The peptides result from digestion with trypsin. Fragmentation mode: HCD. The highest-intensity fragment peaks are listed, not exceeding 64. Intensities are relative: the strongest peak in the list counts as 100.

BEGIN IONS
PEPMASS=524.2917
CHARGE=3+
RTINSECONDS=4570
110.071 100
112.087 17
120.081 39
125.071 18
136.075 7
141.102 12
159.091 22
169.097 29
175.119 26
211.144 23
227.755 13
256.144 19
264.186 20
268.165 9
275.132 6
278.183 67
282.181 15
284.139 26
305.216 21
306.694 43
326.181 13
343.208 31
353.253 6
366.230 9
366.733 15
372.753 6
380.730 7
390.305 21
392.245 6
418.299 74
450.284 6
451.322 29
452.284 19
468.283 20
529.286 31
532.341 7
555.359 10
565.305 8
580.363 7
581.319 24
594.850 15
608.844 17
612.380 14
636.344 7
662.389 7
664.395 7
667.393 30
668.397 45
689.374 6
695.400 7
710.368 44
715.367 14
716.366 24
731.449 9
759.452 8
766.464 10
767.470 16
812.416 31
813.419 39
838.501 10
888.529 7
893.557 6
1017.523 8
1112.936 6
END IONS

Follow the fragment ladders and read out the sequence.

Converting the precursor at m/z 524.2917 (3+) to neutral mass gives 1569.853 Da.

y ions: C-terminus first, starting mass water plus a proton (19.018):
y1 175.119: +156.101 = R
y3 343.208: +168.089 = a gap, perhaps A + P
y4 529.286: +186.078 = W
y5 715.367: +186.081 = W
y6 812.416: +97.049 = P
Last y ion to MH+: 758.44 = a gap that this step does not resolve

From the N-terminus, the b series, with one proton (1.007) as its origin:
b1 418.299: +417.292 = L/I with the terminal +304.21
b2 555.359: +137.060 = H
b3 612.380: +57.021 = G
b4 759.452: +147.072 = F

That gives [+304.2071]-LHGFPWW[gap 168.089]R; these steps do not settle the rest. Mass does not tell L from I, so L stands for either.

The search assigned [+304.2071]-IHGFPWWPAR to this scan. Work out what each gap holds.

Gap 168.089 -> PA (168.090)
The whole peptide comes to 1569.853 Da, against 1569.853 measured.

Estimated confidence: very strong
Labelled peaks:
- 175.119: y(1)
- 343.208: y(3)
- 529.286: y(4)
- 715.367: y(5)
- 812.416: y(6)
- 418.299: b(1)
- 555.359: b(2)
- 278.183: b(2) 2+
- 612.380: b(3)
- 306.694: b(3) 2+
- 759.452: b(4)
- 326.181: y(3)-NH3
- 838.501: b(5)-H2O
- 390.305: a(1)
- 731.449: a(4)
- 141.102: int. PA-CO
- 169.097: int. PA
- 256.144: int. PW-CO
- 284.139: int. PW
- 110.071: imm(H)
- 112.087: imm(R-NH3)
- 120.081: imm(F)
- 159.091: imm(W)
- 305.216: cleaved tag